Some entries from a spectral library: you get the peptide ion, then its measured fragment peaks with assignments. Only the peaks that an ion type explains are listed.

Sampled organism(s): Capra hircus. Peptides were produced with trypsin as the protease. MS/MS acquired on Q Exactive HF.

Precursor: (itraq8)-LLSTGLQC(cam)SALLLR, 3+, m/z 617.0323
- 101.071=27% "imm. Q"
- 133.043=17% "imm. C(cam)"
- 158.094=8% "y1-NH3"
- 175.119=40% "y1"
- 271.177=9% "y2-NH3"
- 272.160=15% "int. TGL"
- 288.203=17% "y2"
- 301.097=9% "int. C(cam)SA-H2O"
- 319.109=17% "int. C(cam)SA"
- 390.301=15% "a1"
- 401.287=16% "y3"
- 418.293=100% "b1"
- 432.192=7% "int. C(cam)SAL"
- 503.382=10% "a2"
- 514.368=17% "y4"
- 531.375=50% "b2"
- 585.407=16% "y5"
- 600.394=15% "b3-H2O"
- 672.436=35% "y6"
- 701.447=11% "b4-H2O"
- 758.473=14% "b5-H2O"
- 776.474=46% "b5"
- 832.471=42% "y7"
- 889.558=11% "b6"
- 943.505=16% "y8-NH3"
- 960.532=25% "y8"
How sure: 99%

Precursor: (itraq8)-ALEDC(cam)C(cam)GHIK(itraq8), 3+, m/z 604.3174
- 102.055=7% "imm. E"
- 110.071=100% "imm. H"
- 133.043=21% "imm. C(cam)"
- 305.210=11% "tag ion"
- 376.246=39% "b1"
- 451.316=39% "y1"
- 489.331=14% "b2"
- 564.398=20% "y2"
- 618.373=13% "b3"
- 701.453=6% "y3"
- 733.405=20% "b4"
- 758.474=4% "y4"
- 893.429=8% "b5"
- 1110.488=12% "b7"
How sure: 99%

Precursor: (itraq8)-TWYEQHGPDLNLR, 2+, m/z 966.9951
- 110.071=23% "imm. H"
- 112.087=6% "imm. R-NH3"
- 159.092=8% "imm. W"
- 175.119=35% "y1"
- 195.088=5% "int. HG"
- 200.140=6% "int. LN-CO"
- 228.135=10% "int. LN"
- 271.177=5% "y2-NH3"
- 288.204=8% "y2"
- 305.211=10% "tag ion"
- 385.221=8% "y3-NH3"
- 402.248=8% "y3"
- 406.256=30% "b1"
- 407.166=6% "int. HGPD"
- 515.331=100% "y4"
- 564.342=11% "a2"
- 574.321=8% "b2-H2O"
- 592.334=15% "b2"
- 709.836=6% "b9 2+"
- 727.412=26% "y6"
- 755.399=15% "b3"
- 767.411=13% "y7-NH3"
- 784.432=60% "y7"
- 866.429=5% "b4-H2O"
- 884.441=16% "b4"
- 904.473=6% "y8-NH3"
- 921.490=33% "y8"
- 957.986=8% "precursor-H2O 2+"
- 1012.491=13% "b5"
- 1032.523=10% "y9-NH3"
- 1049.552=20% "y9"
- 1149.557=5% "b6"
- 1160.587=6% "y10-H2O"
- 1178.596=20% "y10"
- 1341.647=29% "y11"
- 1527.738=28% "y12"
- 1628.785=55% "b11-NH3"
How sure: 99%

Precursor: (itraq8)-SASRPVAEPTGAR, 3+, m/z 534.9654
- 102.055=12% "imm. E"
- 112.087=38% "imm. R-NH3"
- 158.093=32% "y1-NH3"
- 159.077=12% "int. AS"
- 175.119=89% "y1"
- 181.098=13% "int. PT-H2O"
- 199.108=8% "int. PT"
- 251.143=8% "y5 2+"
- 286.152=19% "y3-NH3"
- 303.178=9% "y3"
- 327.166=9% "int. PTGA"
- 353.711=31% "b4 2+"
- 392.242=20% "b1"
- 393.723=11% "b5-NH3 2+"
- 463.278=21% "b2"
- 484.251=20% "y5-NH3"
- 487.292=9% "b7 2+"
- 501.279=100% "y5"
- 532.295=10% "b3-H2O"
- 550.315=10% "b3"
- 551.810=60% "b8 2+"
- 630.321=19% "y6"
- 679.383=8% "b11 2+"
- 689.386=35% "b4-NH3"
- 701.362=49% "y7"
- 800.435=16% "y8"
- 880.453=9% "y9-NH3"
- 897.481=76% "y9"
How sure: 99%

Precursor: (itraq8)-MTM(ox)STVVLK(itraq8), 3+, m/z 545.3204
- 408.257=7% "a1"
- 436.250=59% "b1"
- 451.315=100% "y1"
- 519.286=50% "b2-H2O"
- 537.299=36% "b2"
- 564.399=57% "y2"
- 620.339=13% "b3-CH4SO"
- 663.469=26% "y3"
- 684.334=28% "b3"
- 753.364=12% "b4-H2O"
- 771.374=10% "b4"
- 854.400=34% "b5-H2O"
- 872.411=15% "b5"
- 953.479=7% "b6-H2O"
- 971.483=7% "b6"
How sure: 99%